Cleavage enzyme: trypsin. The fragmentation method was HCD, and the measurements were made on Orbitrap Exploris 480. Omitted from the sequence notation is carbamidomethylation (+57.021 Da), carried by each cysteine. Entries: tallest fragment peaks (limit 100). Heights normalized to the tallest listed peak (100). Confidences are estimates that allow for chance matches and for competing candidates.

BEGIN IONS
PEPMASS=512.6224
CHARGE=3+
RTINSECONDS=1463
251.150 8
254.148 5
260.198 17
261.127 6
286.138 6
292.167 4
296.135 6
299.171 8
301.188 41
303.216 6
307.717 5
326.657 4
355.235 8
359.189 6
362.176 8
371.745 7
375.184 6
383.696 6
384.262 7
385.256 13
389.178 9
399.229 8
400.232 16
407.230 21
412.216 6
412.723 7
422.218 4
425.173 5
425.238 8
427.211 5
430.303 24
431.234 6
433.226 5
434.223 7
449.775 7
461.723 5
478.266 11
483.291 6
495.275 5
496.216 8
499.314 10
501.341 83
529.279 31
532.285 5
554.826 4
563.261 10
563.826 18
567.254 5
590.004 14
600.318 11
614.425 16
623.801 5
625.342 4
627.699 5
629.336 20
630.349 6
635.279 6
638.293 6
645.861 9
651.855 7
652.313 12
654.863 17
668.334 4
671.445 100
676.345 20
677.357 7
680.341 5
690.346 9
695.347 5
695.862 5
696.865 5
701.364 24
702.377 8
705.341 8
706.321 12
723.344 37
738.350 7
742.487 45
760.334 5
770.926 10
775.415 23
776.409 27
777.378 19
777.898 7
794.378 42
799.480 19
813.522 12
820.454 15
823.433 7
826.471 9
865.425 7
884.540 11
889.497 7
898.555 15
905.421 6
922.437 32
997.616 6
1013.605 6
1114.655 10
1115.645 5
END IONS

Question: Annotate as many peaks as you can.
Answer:
m/z 671.445: y7
m/z 501.341: y5
m/z 742.487: y8
m/z 794.378: b8
m/z 723.344: b7
m/z 922.437: b10
m/z 430.303: y4
m/z 260.198: y2
m/z 654.863: y14^2+
m/z 614.425: y6
m/z 813.522: y9
m/z 706.321: b7-17
m/z 652.313: b6
m/z 1114.655: y12
m/z 645.861: y14-18^2+
m/z 389.178: b8-17^2+
m/z 362.176: b7^2+
m/z 355.235: int(IAGL)
m/z 705.341: b7-18
m/z 299.171: int(GIAG)
m/z 865.425: b9
m/z 371.745: y8^2+
m/z 296.135: int(GHT)
m/z 905.421: b10-17
m/z 635.279: b6-17
m/z 1013.605: y11
m/z 461.723: b10^2+
m/z 307.717: y6^2+
m/z 695.347: a7
m/z 326.657: b6^2+
m/z 422.218: b4

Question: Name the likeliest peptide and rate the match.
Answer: NIGHTEAAAGIAGLIK
Match confidence: 0.99

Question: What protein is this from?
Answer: Polyketide synthase type I (MXAN_4300, Q1D4E8), residues 381 to 396.

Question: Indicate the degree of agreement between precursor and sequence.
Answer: Against the calculated m/z of 512.6229, the error is -0.9 ppm.

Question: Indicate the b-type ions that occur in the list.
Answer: b4, b6, b7, b8, b9 and b10.

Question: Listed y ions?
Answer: y2, y4, y5, y6, y7, y8, y9, y11, y12 and y14.